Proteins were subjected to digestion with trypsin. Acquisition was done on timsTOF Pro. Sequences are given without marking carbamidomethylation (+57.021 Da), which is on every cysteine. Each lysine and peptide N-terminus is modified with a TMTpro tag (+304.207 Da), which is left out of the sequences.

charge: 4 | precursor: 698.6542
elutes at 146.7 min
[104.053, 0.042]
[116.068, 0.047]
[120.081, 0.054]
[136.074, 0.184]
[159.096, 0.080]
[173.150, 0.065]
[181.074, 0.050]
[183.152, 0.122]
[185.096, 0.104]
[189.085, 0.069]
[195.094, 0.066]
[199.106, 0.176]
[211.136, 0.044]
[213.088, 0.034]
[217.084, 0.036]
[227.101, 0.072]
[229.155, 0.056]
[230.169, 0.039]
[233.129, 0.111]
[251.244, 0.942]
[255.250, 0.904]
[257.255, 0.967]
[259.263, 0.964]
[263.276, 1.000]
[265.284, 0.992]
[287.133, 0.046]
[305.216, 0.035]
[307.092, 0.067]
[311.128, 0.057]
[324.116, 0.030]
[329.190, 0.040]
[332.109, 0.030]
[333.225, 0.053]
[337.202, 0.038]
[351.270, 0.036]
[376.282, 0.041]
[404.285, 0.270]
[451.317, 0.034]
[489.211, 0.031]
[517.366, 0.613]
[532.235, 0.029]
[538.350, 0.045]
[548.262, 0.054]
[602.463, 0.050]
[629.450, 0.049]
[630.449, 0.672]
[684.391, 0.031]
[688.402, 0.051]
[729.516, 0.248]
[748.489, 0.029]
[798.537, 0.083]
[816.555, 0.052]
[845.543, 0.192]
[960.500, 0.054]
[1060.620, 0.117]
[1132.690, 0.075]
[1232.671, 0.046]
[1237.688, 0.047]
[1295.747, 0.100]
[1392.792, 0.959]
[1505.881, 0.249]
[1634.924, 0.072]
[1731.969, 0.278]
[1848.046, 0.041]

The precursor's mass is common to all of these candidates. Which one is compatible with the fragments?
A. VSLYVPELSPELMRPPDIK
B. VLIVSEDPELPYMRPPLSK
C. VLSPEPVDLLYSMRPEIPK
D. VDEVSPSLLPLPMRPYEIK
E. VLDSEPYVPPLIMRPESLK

Answer B: VLIVSEDPELPYMRPPLSK.

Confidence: 0.99
Peak assignments: y1 +K (451.317) | y2 +S (538.350) | y4 +PL (748.489) | y5 +P (845.543) | y7 +MR (1132.690) | y8 +Y (1295.747) | y9 +P (1392.792) | y10 +L (1505.881) | y11 +E (1634.924) | y12 +P (1731.969) | b1 +V (404.285) | b2 +L (517.366) | b3 +I (630.449) | b4 +V (729.516) | b5 +S (816.555) | b7 +ED (1060.620) | b5-18 (798.537) | a1 (376.282) | a3 (602.463) | internal SED (332.109) | internal PYMR (548.262) | immonium M (104.053) | immonium Y (136.074) | tag ion (305.216)